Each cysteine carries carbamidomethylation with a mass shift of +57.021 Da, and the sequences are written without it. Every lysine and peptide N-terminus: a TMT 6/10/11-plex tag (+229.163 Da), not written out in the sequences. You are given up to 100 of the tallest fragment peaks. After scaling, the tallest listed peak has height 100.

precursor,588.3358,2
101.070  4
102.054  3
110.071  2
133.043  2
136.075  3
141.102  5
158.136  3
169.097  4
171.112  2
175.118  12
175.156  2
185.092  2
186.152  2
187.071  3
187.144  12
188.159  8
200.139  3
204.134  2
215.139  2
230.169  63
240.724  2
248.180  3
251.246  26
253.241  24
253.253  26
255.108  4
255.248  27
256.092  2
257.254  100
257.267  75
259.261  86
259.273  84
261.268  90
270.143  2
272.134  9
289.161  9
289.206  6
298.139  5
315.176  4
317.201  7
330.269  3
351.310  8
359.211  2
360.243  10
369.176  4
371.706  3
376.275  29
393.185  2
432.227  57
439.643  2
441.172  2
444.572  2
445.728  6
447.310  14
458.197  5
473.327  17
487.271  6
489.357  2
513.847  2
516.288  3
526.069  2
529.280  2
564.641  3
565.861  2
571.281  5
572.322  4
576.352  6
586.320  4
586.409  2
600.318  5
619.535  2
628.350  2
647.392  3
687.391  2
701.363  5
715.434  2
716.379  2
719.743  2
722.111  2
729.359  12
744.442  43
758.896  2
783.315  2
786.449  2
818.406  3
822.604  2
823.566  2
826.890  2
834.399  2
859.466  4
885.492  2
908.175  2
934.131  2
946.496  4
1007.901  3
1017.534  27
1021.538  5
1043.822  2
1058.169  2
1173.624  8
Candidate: SDPAEAK, 99%
Modified residues: only the fixed ones | Precursor mass error: -2.5 ppm | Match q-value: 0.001 | Taxon: Mytilus galloprovincialis | Observed mass: 1174.657 Da | Residues whose order the peaks leave open: none
Labelled peaks: 230.169: cleaved tag | 432.227: b2+ | 744.442: y5+ | 376.275: y1+ | 447.310: y2+ | 729.359: b5+ | 317.201: b1+ | 289.206: a1+ | 576.352: y3+ | 701.363: a5+ | 600.318: b4+ | 572.322: a4+ | 859.466: y6+ | 647.392: y4+ | 102.054: immonium E | 529.280: b3+

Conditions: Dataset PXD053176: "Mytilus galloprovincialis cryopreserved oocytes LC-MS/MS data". Sample organism: Mytilus galloprovincialis. Sample conditions: material: oocytes; multiplexed conditions: seawater control, DMSO 1.5 M, ethylene glycol 1.5 M, each cryoprotectant with flash freezing or monitored slow freezing; fraction: 1. The peptides come from proteins digested with trypsin. Acquired on LTQ Orbitrap Elite.